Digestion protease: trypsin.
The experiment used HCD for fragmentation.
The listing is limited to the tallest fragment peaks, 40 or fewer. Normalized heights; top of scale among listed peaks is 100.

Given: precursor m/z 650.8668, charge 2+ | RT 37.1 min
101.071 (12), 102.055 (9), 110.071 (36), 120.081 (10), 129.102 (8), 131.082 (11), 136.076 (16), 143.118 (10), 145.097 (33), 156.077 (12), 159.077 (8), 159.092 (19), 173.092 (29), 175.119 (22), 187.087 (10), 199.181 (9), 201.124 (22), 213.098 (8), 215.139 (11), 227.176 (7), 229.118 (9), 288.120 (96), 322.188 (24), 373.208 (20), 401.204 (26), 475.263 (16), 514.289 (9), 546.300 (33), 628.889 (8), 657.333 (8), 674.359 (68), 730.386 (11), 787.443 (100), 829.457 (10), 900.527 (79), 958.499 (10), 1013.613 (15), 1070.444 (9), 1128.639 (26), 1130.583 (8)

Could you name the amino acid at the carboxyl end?
Arginine, i.e. R.

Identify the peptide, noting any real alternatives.
1) TADILLQASNVR (99%)

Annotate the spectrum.
m/z 101.071: Q immonium
m/z 131.082: int(AS-CO)
m/z 145.097: a2
m/z 159.077: int(AS)
m/z 173.092: b2
m/z 175.119: y1
m/z 199.181: int(IL-CO)
m/z 201.124: int(DI-CO)
m/z 227.176: int(IL)
m/z 229.118: int(DI)
m/z 288.120: b3
m/z 373.208: a4
m/z 401.204: b4
m/z 475.263: y4
m/z 514.289: b5
m/z 546.300: y5
m/z 657.333: y6-NH3
m/z 674.359: y6
m/z 787.443: y7
m/z 900.527: y8
m/z 1013.613: y9
m/z 1128.639: y10

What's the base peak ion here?
At m/z 787.443 the ion is y7, which denotes the last 7 residues (LQASNVR), charge 1+.

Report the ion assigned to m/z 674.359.
m/z 674.359 is due to y6, that is, the last 6 residues (QASNVR), charge 1+.

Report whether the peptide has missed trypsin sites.
No missed sites.

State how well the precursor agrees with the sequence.
A theoretical m/z of 650.8646 puts the error at +3.4 ppm.